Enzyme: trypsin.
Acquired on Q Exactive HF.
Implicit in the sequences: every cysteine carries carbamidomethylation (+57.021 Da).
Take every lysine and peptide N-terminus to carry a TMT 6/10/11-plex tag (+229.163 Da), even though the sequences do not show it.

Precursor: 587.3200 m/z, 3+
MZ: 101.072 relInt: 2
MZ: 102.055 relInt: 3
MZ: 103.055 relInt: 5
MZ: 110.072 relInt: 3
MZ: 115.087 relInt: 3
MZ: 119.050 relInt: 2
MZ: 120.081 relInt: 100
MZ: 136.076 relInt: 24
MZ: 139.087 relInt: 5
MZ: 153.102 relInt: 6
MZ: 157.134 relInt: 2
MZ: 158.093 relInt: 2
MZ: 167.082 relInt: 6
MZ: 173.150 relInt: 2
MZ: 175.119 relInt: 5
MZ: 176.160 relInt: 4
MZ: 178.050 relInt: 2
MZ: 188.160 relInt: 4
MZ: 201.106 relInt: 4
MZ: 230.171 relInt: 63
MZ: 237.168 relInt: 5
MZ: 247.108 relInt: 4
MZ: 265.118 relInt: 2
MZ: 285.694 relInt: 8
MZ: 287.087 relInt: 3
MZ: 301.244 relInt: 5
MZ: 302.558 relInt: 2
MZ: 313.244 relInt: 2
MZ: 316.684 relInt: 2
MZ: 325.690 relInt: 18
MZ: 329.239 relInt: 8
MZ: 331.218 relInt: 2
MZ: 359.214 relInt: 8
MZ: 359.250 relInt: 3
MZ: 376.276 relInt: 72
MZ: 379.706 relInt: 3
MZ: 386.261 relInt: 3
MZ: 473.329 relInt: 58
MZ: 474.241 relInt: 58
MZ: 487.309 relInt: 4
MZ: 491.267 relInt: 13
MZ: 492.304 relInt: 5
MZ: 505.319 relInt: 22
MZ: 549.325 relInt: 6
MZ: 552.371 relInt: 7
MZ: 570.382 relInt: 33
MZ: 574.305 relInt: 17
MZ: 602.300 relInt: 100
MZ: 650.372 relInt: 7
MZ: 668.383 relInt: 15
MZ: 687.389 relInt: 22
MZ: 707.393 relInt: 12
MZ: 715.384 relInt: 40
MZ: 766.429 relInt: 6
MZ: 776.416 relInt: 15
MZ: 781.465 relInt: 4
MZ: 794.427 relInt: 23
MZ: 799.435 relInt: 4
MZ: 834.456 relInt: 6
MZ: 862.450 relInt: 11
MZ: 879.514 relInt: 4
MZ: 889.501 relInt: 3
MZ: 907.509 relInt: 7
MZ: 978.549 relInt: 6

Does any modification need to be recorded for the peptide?
No, there is none to report.

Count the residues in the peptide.
It contains 11 residues.

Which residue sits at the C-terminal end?
Lysine, written K.

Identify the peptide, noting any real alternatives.
EDQVFPMNPPK (confidence 90%)

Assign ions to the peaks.
602.300: b3, 120.081: imm. F, 376.276: y1, 230.171: whole tag, 474.241: b2, 473.329: y2, 570.382: y3, 574.305: a3, 359.214: b1, 285.694: y3^2, 552.371: y3-18, 237.168: y2^2, 102.055: imm. E, 359.250: y1-17, 331.218: a1, 101.072: imm. Q

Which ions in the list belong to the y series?
y1, y2 and y3.